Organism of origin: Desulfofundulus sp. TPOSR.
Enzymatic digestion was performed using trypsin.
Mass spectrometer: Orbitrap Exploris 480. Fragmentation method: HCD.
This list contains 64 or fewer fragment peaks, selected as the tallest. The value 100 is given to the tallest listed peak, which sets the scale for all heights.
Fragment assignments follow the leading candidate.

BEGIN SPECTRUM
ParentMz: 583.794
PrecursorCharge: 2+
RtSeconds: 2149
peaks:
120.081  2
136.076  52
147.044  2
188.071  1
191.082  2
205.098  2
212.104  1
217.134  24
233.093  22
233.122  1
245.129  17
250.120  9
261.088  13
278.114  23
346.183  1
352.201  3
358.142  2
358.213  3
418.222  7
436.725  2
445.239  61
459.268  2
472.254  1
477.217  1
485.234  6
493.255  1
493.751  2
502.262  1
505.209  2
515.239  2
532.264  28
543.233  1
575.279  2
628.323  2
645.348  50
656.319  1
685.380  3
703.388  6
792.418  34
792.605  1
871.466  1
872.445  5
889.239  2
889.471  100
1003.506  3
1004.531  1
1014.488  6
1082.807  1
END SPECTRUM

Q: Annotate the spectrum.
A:
ion	m/z
y7	889.471
y7^2+	445.239
Imm-Y	136.076
y5	645.348
y6	792.418
y4	532.264
PF-28 internal	217.134
b2	278.114
PF internal	245.129
b2-17	261.088
a2	250.120
y3	418.222
y7-17	872.445
PFL internal	358.213
y8	1003.506
PFLNGR internal	685.380
y7-17^2+	436.725
Imm-F	120.081
b3-17	358.142
y4-17	515.239
y8-17^2+	493.751
y1	205.098
b4-17	505.209
precursor-17^2+	575.279
y5-17	628.323
NPFL internal	472.254
y8^2+	502.262
NP internal	212.104

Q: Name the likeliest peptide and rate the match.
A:
1. YNPFLNGRW (confident)